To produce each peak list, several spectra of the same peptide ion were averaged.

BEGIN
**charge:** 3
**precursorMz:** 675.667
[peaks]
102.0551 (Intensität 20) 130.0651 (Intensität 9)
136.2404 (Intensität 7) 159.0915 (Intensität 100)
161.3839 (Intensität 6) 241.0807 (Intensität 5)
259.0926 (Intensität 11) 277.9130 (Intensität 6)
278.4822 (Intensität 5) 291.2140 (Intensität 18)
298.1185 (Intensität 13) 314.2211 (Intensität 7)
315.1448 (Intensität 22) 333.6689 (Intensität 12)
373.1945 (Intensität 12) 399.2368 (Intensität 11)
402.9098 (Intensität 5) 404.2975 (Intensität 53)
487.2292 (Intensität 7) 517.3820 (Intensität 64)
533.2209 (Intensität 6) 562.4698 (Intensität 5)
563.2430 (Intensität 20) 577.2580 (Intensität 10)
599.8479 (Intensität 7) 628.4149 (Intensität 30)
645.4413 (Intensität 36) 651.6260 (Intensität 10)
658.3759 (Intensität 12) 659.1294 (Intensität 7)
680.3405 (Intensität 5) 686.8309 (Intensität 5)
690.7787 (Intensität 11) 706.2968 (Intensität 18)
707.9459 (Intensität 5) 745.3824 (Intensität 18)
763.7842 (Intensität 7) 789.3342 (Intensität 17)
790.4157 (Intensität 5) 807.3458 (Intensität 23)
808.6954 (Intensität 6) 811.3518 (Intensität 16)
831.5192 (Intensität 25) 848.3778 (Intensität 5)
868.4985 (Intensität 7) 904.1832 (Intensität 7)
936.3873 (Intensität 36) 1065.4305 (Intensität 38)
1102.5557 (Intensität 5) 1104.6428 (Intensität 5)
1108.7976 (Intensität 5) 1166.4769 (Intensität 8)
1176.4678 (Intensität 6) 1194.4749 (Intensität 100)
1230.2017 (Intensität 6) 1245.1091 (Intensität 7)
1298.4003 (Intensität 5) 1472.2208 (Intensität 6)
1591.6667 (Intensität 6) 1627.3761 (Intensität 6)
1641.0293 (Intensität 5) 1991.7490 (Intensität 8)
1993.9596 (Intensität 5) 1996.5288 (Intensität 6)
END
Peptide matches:
  [iTRAQ4plex]-WMDETEEEWQLLK[iTRAQ4plex], confident
Modifications: an iTRAQ 4-plex tag on the N-terminus and an iTRAQ 4-plex tag on K13
Elemental formula: C86[13C]6H137N19[15N]2O28S
Matched intensity: 65%
Cleavages seen: 10 of 12
Peak annotations:
1194.4749: b8
159.0915: imm. W
517.3820: y3
404.2975: y2
1065.4305: b7
645.4413: y4
936.3873: b6
628.4149: y4-NH3
831.5192: y5
807.3458: b5
315.1448: int WQ
102.0551: imm. E
291.2140: y1
706.2968: b4
789.3342: b5-H2O
259.0926: int EE
577.2580: b3
1166.4769: a8
1176.4678: b8-H2O
241.0807: int EE-H2O

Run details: This sample is of Plasmodium falciparum origin. Ions fragmented via HCD.